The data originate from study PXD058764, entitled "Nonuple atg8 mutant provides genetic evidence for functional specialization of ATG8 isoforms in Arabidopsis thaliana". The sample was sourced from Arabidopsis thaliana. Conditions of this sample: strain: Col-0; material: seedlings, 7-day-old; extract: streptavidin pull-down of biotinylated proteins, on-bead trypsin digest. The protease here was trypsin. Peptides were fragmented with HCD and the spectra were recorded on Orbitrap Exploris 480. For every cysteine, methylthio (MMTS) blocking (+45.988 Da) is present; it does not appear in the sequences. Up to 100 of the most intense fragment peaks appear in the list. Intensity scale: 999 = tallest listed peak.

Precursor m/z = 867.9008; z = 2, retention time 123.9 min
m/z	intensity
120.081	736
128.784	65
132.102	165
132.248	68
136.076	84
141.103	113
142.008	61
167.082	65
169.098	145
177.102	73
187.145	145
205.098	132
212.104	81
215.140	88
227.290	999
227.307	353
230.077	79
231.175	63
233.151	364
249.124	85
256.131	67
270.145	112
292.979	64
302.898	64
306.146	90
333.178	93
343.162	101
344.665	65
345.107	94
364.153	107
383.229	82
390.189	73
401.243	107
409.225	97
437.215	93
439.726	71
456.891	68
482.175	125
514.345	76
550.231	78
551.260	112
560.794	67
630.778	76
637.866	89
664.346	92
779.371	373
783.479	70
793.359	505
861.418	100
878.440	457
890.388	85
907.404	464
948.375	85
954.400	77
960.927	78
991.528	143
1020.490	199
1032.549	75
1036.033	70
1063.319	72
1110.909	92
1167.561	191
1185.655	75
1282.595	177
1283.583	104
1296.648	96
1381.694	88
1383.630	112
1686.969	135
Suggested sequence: FGFTDFINPTLCGEK (confidence 99%)
Modifications: only the fixed ones | Chemical formula: C79H115N17O23S2 | Mass error: +4.5 ppm | Matched intensity: 31% | Bond coverage: 9 of 14 | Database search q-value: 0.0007 | Precursor neutral mass: 1733.787 Da
Annotated peaks: 120.08 [imm. F], 793.36 [y7], 907.40 [y8], 1020.49 [y9], 1167.56 [y10], 1282.60 [y11], 205.10 [b2], 482.18 [y4], 1383.63 [y12], 364.15 [internal-FTD], 333.18 [y3], 306.15 [internal-GFT], 550.23 [b5-H2O], 177.10 [a2]